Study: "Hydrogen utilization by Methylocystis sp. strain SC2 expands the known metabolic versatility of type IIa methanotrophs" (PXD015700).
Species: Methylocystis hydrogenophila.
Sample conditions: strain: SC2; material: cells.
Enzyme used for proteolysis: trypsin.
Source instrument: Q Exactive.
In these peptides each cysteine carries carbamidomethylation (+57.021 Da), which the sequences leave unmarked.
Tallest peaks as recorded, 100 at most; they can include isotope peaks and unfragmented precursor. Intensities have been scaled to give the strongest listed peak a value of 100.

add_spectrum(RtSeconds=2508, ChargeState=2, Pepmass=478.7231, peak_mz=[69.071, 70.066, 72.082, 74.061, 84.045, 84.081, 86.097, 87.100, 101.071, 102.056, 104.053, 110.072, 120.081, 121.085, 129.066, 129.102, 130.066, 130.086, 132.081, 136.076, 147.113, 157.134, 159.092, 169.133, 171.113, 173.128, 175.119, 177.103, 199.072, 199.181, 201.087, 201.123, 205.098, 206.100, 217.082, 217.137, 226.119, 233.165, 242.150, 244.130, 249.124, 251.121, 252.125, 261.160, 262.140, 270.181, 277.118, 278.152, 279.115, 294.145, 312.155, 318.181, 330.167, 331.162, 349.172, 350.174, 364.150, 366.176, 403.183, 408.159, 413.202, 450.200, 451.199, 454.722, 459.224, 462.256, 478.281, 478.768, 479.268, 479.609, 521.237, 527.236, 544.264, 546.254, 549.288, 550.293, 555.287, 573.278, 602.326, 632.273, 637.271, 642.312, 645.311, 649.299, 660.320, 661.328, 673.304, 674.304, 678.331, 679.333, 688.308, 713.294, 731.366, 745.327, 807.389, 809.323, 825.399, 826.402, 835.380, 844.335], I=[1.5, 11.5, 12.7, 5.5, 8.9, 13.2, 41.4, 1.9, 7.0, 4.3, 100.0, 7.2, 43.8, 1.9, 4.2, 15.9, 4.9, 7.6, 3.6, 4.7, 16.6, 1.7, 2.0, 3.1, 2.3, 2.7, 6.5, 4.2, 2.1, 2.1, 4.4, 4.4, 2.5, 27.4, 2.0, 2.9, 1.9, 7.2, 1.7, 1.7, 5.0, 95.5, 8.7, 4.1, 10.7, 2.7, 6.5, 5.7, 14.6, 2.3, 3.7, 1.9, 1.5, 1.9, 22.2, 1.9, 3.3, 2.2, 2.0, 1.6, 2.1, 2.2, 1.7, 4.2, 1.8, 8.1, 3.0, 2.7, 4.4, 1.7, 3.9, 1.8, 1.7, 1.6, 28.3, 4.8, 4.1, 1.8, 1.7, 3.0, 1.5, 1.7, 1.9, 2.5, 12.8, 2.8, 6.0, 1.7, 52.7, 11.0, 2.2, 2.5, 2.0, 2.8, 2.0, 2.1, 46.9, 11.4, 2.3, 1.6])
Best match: MFESLSDK (prob. 99%)
Modifications: none; Molecular formula: C41H65N9O15S; Calculated mass: 955.4321 Da; Backbone bonds with an ion: 7 of 7; Neutral mass: 955.432 Da
Fragment ions:
| m/z | ion |
|---|---|
| 104.053 | Imm-M |
| 251.121 | a2 |
| 678.331 | y6 |
| 825.399 | y7 |
| 120.081 | Imm-F |
| 86.097 | Imm-L/I |
| 549.288 | y5 |
| 349.172 | y3 |
| 147.113 | y1 |
| 129.102 | y1-H2O |
| 279.115 | b2 |
| 84.081 | Imm-K-NH3 |
| 660.320 | y6-H2O |
| 826.402 | y7 isotope |
| 679.333 | y6 isotope |
| 262.140 | y2 |
| 84.045 | Imm-E-H2O |
| 252.125 | a2 isotope |
| 462.256 | y4 |
| 130.086 | y1-NH3 |
| 277.118 | int. FE |
| 249.124 | int. FE-CO |
| 550.293 | y5 isotope |
| 201.123 | int. SL |
| 102.056 | Imm-E |
| 312.155 | int. ESL-H2O |
| 364.150 | int. FES |
| 661.328 | y6-H2O isotope |
| 173.128 | int. SL-CO |
| 199.072 | int. ES-H2O |
| 413.202 | y7++ |
| 403.183 | int. SLSD |
| 807.389 | y7-H2O |
| 217.082 | int. ES |
| 331.162 | y3-H2O |
| 121.085 | Imm-F isotope |
| 350.174 | y3 isotope |
| 87.100 | Imm-L/I isotope |
| 244.130 | y2-H2O |
| 408.159 | b3 |
| 330.167 | int. ESL |